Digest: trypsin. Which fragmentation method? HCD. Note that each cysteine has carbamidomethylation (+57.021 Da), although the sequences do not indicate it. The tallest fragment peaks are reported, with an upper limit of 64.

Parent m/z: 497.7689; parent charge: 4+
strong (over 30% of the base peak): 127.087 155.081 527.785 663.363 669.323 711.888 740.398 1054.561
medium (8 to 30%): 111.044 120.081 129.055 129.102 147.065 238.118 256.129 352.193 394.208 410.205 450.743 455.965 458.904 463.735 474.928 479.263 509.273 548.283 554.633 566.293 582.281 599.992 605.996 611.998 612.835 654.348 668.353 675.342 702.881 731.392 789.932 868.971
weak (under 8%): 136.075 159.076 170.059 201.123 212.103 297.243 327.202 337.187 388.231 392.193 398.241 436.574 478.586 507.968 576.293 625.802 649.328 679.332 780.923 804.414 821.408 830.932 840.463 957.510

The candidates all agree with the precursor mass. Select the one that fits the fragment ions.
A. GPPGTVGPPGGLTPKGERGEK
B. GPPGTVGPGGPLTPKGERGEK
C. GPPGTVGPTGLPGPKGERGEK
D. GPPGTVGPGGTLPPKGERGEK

Choice C (GPPGTVGPTGLPGPKGERGEK).

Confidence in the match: 99%
Matched peaks:
y6	675.342
y9 +GPK	957.510
y9++	479.263
y10 +P	1054.561
y10++	527.785
y10+++	352.193
y12++ +GL	612.835
y13++ +T	663.363
y14++ +P	711.888
y14+++	474.928
y15++ +G	740.398
y16++ +V	789.932
y17++ +T	840.463
y18++ +G	868.971
y19+++ +P	611.998
b2 +GP	155.081
b5 +PGT	410.205
b6 +V	509.273
b7 +G	566.293
b10 +PTG	821.408
y1-H2O	129.102
y14-H2O++	702.881
y15-H2O++	731.392
y16-H2O++	780.923
b5-H2O	392.193
b7-H2O	548.283
a2	127.087
internal GT	159.076
internal TV	201.123
internal PGT-H2O	238.118
internal PGT	256.129